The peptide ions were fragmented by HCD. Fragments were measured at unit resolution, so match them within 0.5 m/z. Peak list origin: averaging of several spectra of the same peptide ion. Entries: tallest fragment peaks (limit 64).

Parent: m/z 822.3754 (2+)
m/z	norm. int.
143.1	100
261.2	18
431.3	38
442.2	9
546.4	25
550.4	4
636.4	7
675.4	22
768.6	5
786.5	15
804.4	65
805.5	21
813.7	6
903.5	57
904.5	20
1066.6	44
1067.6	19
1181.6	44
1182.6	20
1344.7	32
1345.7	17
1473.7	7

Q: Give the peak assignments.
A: y2 +NK (261.2) | y4 +LG (431.3) | y5 +D (546.4) | y6 +E (675.4) | y7 +E (804.4) | y8 +V (903.5) | y9 +Y (1066.6) | y10 +D (1181.6) | y11 +Y (1344.7) | y12 +E (1473.7) | y7-H2O (786.5) | a2 (143.1) | a5 (550.4) | prec-H2O²⁺ (813.7) | y7 iso1 (805.5) | y8 iso1 (904.5) | y9 iso1 (1067.6) | y10 iso1 (1182.6) | y11 iso1 (1345.7)

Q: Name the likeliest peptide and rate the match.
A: GLEYDYVEEDLGNK [99%]

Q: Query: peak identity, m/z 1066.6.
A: That's y9 at m/z 1066.6, in other words the last 9 residues (YVEEDLGNK), charge 1+.

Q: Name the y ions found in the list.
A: y2, y4, y5, y6, y7, y8, y9, y10, y11 and y12.